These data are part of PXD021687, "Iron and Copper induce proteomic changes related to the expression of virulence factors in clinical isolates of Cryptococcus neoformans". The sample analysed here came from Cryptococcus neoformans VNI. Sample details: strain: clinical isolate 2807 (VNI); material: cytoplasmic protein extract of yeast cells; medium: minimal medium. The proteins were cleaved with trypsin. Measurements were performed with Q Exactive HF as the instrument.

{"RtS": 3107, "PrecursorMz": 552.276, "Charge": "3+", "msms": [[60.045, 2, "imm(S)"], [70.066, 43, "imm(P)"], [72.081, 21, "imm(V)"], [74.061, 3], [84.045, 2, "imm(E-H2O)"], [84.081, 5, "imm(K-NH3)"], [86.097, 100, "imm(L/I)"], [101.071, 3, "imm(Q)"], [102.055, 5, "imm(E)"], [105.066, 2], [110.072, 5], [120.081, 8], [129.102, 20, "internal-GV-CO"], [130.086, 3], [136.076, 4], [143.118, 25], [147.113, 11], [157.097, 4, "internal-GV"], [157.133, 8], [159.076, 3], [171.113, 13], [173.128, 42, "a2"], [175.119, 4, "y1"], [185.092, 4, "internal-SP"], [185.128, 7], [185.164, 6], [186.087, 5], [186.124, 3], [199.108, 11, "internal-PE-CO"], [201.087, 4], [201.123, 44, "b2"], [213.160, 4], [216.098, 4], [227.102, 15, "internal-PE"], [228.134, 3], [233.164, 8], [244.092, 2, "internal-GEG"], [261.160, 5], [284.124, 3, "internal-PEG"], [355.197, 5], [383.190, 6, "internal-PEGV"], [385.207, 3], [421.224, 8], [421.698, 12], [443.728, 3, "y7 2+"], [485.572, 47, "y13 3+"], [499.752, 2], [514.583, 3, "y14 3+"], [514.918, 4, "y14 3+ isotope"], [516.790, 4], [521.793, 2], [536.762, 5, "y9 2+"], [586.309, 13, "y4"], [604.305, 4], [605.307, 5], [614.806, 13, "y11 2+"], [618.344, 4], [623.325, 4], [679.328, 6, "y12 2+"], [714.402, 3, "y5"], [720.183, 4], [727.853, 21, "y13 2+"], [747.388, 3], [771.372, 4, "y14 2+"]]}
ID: ISPEGVGEGDKPWQR (confident)
PTMs: none
Calculated monoisotopic mass: 1653.8111 Da
Backbone bonds with an ion: 9 of 14
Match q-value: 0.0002
From protein: Methylthioribose-1-phosphate isomerase (MRI1, J9VTX2)
Protein's organism: Cryptococcus neoformans
Residues whose order the peaks leave open: G5-V6, G7-E8, G9-D10, P12-Q14